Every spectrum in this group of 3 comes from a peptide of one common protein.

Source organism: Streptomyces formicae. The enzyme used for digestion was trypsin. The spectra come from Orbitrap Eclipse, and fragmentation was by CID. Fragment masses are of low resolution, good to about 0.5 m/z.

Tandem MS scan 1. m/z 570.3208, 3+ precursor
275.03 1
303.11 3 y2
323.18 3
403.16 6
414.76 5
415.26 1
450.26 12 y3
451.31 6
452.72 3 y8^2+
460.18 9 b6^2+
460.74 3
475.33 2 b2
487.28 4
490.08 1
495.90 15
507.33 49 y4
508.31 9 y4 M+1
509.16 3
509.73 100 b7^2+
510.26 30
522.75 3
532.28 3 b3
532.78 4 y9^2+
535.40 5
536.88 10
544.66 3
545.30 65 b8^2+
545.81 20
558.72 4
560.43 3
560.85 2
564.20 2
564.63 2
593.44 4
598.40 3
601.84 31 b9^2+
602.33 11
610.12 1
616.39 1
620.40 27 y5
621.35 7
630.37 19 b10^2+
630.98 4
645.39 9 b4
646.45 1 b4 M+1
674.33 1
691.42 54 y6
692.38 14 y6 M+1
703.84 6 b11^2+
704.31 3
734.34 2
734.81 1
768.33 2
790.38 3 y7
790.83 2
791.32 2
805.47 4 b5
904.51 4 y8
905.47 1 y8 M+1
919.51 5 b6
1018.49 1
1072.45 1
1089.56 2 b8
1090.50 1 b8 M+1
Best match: (tmtpro)-AVGLC(cam)NVAIGFQR
Confidence: 99%

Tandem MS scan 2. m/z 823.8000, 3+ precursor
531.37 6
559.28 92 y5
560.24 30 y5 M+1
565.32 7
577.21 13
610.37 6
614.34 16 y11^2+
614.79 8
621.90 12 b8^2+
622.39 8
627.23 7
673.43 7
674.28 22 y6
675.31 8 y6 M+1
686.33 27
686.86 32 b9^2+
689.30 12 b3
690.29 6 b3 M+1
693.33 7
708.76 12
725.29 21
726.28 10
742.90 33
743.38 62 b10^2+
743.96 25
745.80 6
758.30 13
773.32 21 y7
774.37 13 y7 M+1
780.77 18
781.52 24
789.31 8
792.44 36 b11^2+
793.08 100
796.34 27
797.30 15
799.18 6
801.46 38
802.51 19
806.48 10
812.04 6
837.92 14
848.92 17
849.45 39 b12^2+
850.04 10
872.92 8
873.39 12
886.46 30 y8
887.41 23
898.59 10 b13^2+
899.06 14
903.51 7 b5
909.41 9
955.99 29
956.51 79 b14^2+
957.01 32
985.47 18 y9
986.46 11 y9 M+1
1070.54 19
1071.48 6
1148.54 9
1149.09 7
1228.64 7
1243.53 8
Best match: (tmtpro)-LRDTLPIEELVLVDPATDR
Confidence: 99%

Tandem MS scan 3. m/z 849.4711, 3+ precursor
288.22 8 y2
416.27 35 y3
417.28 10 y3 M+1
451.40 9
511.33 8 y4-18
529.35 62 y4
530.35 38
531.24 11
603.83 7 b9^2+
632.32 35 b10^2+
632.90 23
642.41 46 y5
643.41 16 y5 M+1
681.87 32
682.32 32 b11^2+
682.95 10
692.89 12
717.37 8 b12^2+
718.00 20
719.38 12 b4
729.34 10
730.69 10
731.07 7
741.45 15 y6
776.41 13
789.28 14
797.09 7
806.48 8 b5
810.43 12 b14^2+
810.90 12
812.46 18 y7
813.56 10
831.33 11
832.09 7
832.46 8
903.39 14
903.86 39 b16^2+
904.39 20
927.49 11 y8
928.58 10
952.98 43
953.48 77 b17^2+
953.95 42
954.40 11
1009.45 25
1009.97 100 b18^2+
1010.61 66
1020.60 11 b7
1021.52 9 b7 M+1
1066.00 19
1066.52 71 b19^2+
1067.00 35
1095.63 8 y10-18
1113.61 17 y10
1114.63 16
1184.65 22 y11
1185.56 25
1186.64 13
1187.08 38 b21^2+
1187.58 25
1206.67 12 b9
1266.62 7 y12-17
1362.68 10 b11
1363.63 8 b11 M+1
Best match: (tmtpro)-IVTTSDVDAGVADADAVLLQLR
Confidence: 99%

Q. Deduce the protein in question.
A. 6-phospho-beta-glucosidase (KY5_2803, A0A291Q7X4).

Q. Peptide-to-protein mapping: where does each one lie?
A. LRDTLPIEELVLVDPATDR (23-41), IVTTSDVDAGVADADAVLLQLR (62-83), AVGLCNVAIGFQR (160-172).

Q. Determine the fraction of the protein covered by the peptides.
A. Coverage: 54 of 421 residues, 13%.